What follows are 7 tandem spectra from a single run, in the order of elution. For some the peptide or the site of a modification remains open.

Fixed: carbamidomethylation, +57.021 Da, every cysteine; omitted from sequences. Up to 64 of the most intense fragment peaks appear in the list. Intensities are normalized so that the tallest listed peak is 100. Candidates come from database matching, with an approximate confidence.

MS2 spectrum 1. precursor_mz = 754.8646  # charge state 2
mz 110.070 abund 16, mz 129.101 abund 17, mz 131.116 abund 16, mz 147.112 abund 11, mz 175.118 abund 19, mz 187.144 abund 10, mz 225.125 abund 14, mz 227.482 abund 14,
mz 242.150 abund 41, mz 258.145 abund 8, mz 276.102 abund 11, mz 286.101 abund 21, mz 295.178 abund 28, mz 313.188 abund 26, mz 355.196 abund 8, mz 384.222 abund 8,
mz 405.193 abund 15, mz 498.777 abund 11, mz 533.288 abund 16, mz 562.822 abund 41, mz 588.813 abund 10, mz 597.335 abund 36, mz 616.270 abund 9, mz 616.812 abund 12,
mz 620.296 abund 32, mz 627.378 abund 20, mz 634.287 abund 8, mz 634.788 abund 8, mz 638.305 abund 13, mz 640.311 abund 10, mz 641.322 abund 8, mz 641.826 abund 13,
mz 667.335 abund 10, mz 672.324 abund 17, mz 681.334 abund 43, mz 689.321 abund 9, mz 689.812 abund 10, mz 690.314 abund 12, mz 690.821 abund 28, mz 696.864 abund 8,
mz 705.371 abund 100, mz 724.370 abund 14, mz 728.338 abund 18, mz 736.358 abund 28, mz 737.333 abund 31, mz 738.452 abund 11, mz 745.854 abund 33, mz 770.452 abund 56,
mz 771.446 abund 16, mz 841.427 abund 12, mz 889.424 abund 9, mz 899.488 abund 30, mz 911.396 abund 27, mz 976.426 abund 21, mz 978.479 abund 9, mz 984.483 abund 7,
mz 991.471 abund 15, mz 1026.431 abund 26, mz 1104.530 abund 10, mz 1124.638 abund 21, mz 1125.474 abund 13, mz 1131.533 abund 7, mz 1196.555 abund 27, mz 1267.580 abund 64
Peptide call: LQAAVDGPSDKKEE, carrying a sodium ion in place of a proton (+21.982 Da) at an undetermined site (0.90)
Observed mass: 1507.715 Da
Peak assignments:
225.125 → b2-17
242.150 → b2
295.178 → b3-18
313.188 → b3
384.222 → b4
405.193 → y3
533.288 → y4
616.812 → b12^2
620.296 → b6
634.287 → y12^2
634.788 → y12^2 13C
672.324 → b13-18^2
681.334 → b13^2
689.321 → y13-18^2
689.812 → y13-17^2
690.314 → y13-17^2 13C
745.854 → precursor-18^2
889.424 → y8
976.426 → b10
1026.431 → y9
1104.530 → b11
1196.555 → y11
1267.580 → y12

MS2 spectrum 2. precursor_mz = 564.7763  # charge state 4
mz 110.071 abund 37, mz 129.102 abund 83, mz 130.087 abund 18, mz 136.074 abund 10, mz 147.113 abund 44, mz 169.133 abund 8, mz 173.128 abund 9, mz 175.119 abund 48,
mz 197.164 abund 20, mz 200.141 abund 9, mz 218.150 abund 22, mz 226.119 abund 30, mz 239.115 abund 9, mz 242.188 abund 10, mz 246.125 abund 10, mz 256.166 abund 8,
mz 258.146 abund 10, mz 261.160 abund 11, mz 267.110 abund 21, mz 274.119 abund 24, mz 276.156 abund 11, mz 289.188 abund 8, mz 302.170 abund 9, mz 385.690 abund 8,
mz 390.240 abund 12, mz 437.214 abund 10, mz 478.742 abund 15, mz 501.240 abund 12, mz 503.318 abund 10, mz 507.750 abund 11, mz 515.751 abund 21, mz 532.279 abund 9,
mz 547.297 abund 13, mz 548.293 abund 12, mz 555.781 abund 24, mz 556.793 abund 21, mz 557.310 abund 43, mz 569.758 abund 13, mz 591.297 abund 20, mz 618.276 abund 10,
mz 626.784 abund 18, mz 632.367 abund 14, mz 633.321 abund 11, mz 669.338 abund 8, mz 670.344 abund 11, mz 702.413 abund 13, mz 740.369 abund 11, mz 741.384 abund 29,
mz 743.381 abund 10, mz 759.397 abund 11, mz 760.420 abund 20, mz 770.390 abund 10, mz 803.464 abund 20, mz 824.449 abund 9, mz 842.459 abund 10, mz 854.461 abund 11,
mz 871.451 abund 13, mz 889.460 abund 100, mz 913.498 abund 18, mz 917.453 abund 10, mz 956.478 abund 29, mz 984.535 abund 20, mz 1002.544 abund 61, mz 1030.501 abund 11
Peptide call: HEVAKPEMSENAETANKIEK isolated at M+1 (0.65); else HEVAKPEMSEN[+0.9840]AETANKIEK (0.25); else other (0.10)
A deamidated peptide is hard to tell from a heavier isotope of the unmodified one.
Observed mass: 2255.076 Da (M+1 peak)
Peak assignments for the first candidate:
110.071 → immonium H
129.102 → y1-18
130.087 → y1-17
147.113 → y1
239.115 → a2
258.146 → y2-18
267.110 → b2
276.156 → y2
437.214 → b4
547.297 → b5-18
569.758 → b10^2
618.276 → b11-17^2
626.784 → b11^2
702.413 → y6
803.464 → y7

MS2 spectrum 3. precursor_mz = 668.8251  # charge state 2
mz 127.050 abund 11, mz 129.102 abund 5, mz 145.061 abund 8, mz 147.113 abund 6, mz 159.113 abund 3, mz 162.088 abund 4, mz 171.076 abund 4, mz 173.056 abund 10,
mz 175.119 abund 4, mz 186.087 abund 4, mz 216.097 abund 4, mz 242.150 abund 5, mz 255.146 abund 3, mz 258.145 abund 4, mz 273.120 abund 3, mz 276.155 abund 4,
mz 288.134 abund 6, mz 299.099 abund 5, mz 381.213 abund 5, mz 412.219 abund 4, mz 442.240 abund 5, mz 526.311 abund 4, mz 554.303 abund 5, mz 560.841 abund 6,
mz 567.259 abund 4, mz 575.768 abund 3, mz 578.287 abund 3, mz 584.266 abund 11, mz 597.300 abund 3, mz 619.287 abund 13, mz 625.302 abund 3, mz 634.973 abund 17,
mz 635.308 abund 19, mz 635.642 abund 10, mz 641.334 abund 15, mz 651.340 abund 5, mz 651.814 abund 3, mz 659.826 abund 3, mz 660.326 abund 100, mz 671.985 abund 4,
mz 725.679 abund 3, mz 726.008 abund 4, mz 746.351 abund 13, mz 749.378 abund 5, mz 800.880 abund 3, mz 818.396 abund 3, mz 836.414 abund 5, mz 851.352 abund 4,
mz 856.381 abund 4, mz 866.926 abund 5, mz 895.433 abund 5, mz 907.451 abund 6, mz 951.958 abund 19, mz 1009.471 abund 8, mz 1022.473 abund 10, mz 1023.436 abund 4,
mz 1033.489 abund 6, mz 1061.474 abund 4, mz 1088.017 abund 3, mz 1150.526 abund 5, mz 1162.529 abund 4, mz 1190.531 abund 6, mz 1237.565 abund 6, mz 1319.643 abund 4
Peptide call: no confident match
Observed mass: 1335.636 Da

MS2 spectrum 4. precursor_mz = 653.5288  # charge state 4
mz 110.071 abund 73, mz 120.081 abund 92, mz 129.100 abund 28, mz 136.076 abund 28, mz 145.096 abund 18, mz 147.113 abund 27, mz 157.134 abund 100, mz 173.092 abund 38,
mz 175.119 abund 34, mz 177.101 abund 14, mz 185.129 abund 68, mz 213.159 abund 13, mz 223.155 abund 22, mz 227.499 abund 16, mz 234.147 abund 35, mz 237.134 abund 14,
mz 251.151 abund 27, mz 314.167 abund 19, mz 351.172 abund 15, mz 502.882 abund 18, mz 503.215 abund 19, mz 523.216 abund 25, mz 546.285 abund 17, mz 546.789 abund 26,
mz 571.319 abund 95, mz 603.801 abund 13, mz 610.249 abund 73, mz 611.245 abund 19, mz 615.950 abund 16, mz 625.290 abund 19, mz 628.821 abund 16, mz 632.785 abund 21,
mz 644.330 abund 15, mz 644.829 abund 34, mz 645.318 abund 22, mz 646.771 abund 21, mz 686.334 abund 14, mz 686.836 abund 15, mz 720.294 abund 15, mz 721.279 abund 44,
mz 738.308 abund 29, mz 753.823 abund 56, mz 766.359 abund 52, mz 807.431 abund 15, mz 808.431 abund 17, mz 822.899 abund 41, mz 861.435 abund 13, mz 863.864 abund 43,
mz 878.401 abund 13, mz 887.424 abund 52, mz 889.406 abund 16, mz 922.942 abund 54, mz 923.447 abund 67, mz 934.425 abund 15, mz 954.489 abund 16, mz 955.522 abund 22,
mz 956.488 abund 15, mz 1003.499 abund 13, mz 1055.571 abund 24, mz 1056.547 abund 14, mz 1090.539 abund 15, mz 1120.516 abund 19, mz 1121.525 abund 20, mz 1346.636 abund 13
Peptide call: TAVHSEFMHDHVDYGFQSCESK (0.90)
Formula: C112H159N31O38S2
Precursor error: -1.6 ppm
Share of listed intensity explained: 37%
Observed mass: 2610.086 Da
Peak assignments:
110.071 → immonium H
120.081 → immonium F
129.100 → y1-18
136.076 → immonium Y
145.096 → a2
147.113 → y1
173.092 → b2
234.147 → y2
502.882 → b13^3
503.215 → b13^3 13C
523.216 → y4
610.249 → y5
625.290 → b6
646.771 → b11^2
720.294 → y6-18
721.279 → y6-17
738.308 → y6
753.823 → b13^2
863.864 → b15^2

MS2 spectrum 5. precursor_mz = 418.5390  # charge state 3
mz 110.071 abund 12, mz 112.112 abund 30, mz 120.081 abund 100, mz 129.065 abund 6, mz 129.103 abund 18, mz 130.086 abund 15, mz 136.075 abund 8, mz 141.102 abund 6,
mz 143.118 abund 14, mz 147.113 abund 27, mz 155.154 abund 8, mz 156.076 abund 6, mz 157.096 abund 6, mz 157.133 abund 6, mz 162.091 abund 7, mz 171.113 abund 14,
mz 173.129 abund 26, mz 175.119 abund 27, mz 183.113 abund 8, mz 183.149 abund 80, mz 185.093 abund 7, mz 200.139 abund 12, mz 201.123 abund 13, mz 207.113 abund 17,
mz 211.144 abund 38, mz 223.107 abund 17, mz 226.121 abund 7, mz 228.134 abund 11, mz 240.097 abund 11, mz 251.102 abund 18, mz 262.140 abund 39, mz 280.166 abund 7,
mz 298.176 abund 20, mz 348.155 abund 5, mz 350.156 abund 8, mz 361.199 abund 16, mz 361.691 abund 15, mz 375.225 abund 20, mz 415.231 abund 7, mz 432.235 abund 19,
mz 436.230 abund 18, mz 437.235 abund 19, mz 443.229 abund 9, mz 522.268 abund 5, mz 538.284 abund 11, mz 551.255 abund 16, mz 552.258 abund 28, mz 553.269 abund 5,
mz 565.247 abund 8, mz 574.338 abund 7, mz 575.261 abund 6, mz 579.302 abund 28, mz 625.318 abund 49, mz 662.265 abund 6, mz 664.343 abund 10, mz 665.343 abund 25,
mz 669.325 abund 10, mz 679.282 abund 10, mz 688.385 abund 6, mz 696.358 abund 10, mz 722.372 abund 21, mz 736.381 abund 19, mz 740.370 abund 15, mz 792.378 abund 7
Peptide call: FSLNLNTNHGH (0.70); else other (0.30)
Observed mass: 1252.595 Da
Peak assignments:
110.071 → immonium H
120.081 → immonium F
156.076 → y1
207.113 → a2
350.156 → y3
565.247 → y5
662.265 → y6-17
792.378 → y7

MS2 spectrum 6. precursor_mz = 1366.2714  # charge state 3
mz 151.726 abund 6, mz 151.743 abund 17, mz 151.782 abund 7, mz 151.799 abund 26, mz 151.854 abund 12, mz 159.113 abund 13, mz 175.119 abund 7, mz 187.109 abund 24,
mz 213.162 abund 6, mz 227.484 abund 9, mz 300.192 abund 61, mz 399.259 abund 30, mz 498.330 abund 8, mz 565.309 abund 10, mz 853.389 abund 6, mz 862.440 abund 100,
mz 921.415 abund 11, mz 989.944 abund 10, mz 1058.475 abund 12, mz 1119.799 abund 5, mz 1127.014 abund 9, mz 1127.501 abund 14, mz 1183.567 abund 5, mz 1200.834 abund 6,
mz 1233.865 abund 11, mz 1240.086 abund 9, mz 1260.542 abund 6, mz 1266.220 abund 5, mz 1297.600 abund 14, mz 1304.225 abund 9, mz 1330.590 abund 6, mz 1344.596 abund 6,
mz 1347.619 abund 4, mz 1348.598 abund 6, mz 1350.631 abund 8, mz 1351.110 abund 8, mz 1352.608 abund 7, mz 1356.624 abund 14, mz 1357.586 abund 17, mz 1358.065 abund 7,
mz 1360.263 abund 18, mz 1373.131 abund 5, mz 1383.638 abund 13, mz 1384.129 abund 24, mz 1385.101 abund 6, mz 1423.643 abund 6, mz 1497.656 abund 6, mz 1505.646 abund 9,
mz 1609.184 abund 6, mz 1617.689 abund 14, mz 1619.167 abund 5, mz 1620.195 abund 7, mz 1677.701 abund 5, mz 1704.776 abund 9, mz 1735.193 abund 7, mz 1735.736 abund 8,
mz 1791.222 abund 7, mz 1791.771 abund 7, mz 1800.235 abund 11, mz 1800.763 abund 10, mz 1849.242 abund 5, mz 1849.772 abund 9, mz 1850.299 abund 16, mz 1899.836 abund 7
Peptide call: SVIVVEDDNDEDGDDLLHHHHGSHAGSSSGDPAEYNLR isolated at M+1 (0.95)
Formula: C169H251N53O67
Share of listed intensity explained: 58%
Observed mass: 4095.792 Da (M+1 peak)
Peak assignments:
159.113 → a2
175.119 → y1
187.109 → b2
213.162 → int. VI
300.192 → b3
399.259 → b4
498.330 → b5
565.309 → y4
862.440 → y7
921.415 → y18^2
989.944 → y19^2
1058.475 → y20^2
1127.014 → y21^2
1240.086 → y23^2
1297.600 → y24^2
1352.608 → y13
1360.263 → precursor-17^3
1383.638 → y26^2
1384.129 → y26^2 13C
1423.643 → y14
1505.646 → y28^2
1609.184 → b31-17^2
1617.689 → b31^2
1620.195 → y30^2
1677.701 → y31^2
1704.776 → y17
1791.222 → y33-17^2

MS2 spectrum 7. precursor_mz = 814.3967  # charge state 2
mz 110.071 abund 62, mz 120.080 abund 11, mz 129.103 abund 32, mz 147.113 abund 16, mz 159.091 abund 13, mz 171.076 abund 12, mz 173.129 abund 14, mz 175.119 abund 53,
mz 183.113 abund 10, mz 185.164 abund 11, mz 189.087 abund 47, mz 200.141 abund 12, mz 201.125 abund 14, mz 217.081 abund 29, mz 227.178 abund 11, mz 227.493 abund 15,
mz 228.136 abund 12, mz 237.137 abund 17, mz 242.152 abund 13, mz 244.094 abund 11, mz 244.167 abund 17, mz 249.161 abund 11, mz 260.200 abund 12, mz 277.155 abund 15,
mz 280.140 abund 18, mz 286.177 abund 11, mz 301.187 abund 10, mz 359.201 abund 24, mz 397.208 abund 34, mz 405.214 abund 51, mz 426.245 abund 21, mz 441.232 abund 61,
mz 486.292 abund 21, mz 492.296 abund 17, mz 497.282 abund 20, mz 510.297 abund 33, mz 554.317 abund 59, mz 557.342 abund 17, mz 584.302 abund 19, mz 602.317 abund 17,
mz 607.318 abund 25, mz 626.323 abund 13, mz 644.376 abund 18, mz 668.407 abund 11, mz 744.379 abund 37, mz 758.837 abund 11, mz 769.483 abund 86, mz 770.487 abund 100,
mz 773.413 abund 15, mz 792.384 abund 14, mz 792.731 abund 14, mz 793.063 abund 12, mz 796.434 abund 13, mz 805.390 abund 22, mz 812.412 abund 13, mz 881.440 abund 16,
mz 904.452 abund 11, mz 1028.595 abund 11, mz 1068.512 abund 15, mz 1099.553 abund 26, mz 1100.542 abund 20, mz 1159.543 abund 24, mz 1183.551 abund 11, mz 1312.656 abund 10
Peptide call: GAADGGVSTVWEAPPGR isolated at M+1 (0.85); else other (0.15)
Formula: C70H107N21O24
Share of listed intensity explained: 14%
Observed mass: 1626.779 Da (M+1 peak)
Peak assignments:
159.091 → immonium W
175.119 → y1
426.245 → y4
497.282 → y5
626.323 → y6
805.390 → precursor-17^2
812.412 → y7
1099.553 → y10
1183.551 → b13-18
1312.656 → y13

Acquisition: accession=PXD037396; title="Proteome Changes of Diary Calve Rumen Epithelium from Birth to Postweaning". Organism(s): Bos taurus. Experimental condition: strain: Holstein; material: rumen epithelium. Protease: trypsin. The fragmentation method was HCD, and the measurements were made on Q Exactive HF.